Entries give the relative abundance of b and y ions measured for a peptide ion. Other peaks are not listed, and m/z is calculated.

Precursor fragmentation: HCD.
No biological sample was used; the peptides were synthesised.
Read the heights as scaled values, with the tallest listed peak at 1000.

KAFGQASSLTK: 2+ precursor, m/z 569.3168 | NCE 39
147.11   659 [y1]
200.14   276 [b2]
248.16   1000 [y2]
266.65   28 [b5++]
302.17   83 [b6++]
345.68   10 [b7++]
347.21   147 [b3]
361.24   247 [y3]
389.20   69 [b8++]
448.28   334 [y4]
469.75   5 [y9++]
496.26   15 [b10++]
532.29   107 [b5]
535.31   347 [y5]
603.32   84 [b6]
606.35   306 [y6]
690.36   59 [b7]
734.40   66 [y7]
777.39   167 [b8]
791.43   383 [y8]
890.47   82 [b9]
938.49   375 [y9]
991.52   57 [b10]
1009.53   292 [y10]

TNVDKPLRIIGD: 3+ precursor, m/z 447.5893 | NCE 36
134.04   289 [y1]
191.07   155 [y2]
216.10   209 [b2]
304.15   13 [y3]
315.17   12 [b3]
392.24   60 [y7++]
417.23   3 [y4]
430.19   6 [b4]
456.29   47 [y8++]
462.77   35 [b8++]
513.80   14 [y9++]
519.31   8 [b9++]
563.33   9 [y10++]
573.34   87 [y5]
620.36   15 [y11++]
686.42   130 [y6]
783.47   1000 [y7]
911.57   130 [y8]
924.53   5 [b8]
1026.59   97 [y9]

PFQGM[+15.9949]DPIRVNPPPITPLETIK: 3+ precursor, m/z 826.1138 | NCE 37
147.11   1000 [y1]
245.13   833 [b2]
361.24   394 [y3]
373.19   267 [b3]
506.31   283 [y9++]
529.76   296 [b9++]
554.83   221 [y10++]
636.31   412 [b11++]
684.84   392 [b12++]
700.42   592 [y6]
801.47   285 [y7]
888.96   223 [b16++]
893.04   481 [y16++]
1011.61   443 [y9]
1108.66   404 [y10]
1205.71   418 [y11]
1271.62   490 [b11]

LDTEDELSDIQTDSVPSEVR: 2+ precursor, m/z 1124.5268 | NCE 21
175.12   49 [y1]
274.19   34 [y2]
490.26   19 [y4]
574.24   36 [b5]
587.31   1000 [y5]
686.38   67 [y6]
703.28   61 [b6]
773.42   81 [y7]
816.36   111 [b7]
888.44   66 [y8]
903.39   47 [b8]
989.49   135 [y9]
1018.42   91 [b9]
1117.55   211 [y10]
1131.51   104 [b10]
1230.63   51 [y11]
1259.56   60 [b11]
1345.66   48 [y12]
1360.61   36 [b12]
1432.69   144 [y13]
1475.64   43 [b13]
1562.67   20 [b14]
1661.74   80 [b15]

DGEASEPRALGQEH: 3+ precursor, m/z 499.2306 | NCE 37
156.08   1000 [y1]
173.06   163 [b2]
285.12   63 [y2]
302.10   111 [b3]
454.24   352 [y8++]
470.20   56 [y4]
518.76   28 [y9++]
562.28   152 [y10++]
583.28   26 [y5]
597.80   184 [y11++]
654.32   24 [y6]
662.32   19 [y12++]
907.47   67 [y8]

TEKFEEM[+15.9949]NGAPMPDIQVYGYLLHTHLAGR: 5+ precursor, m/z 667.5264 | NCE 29
175.12   67 [y1]
231.10   151 [b2]
232.14   43 [y2]
303.18   83 [y3]
327.69   15 [y6++]
359.19   38 [b3]
396.22   93 [y7++]
416.26   67 [y4]
452.76   116 [y8++]
456.19   30 [b7++]
467.59   68 [y12+++]
506.26   38 [b4]
509.30   112 [y9++]
513.22   68 [b8++]
541.73   402 [b9++]
543.29   20 [y14+++]
553.32   151 [y5]
577.25   120 [b10++]
580.99   19 [y15+++]
590.83   124 [y10++]
619.34   625 [y11++]
625.77   53 [b11++]
635.30   67 [b5]
651.68   480 [y17+++]
654.37   207 [y6]
691.29   44 [b12++]
695.36   87 [y18+++]
700.88   1000 [y12++]
727.71   148 [y19+++]
750.41   600 [y13++]
764.35   65 [b6]
791.43   259 [y7]
814.44   182 [y14++]
870.98   89 [y15++]
904.51   87 [y8]
911.38   43 [b7]
928.49   59 [y16++]
977.02   484 [y17++]
1017.60   50 [y9]
1042.54   35 [y18++]
1082.45   32 [b9]
1153.48   137 [b10]
1237.68   37 [y11]
1381.58   38 [b12]
1400.74   50 [y12]
1499.81   19 [y13]

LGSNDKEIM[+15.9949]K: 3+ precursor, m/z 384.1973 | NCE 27
147.11   103 [y1]
171.11   46 [b2]
294.15   89 [y2]
390.20   22 [y6++]
407.23   51 [y3]
447.22   91 [y7++]
490.74   167 [y8++]
519.25   1000 [y9++]
536.27   60 [y4]
615.31   12 [b6]
664.37   56 [y5]
744.35   80 [b7]
779.40   55 [y6]
893.44   23 [y7]

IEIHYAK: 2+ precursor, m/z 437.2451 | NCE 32
147.11   324 [y1]
218.15   191 [y2]
243.13   825 [b2]
259.64   125 [y4++]
316.18   148 [y5++]
328.67   7 [b5++]
356.22   12 [b3]
380.70   61 [y6++]
381.21   1000 [y3]
493.28   124 [b4]
518.27   783 [y4]
631.36   865 [y5]
656.34   64 [b5]
727.38   19 [b6]
760.40   847 [y6]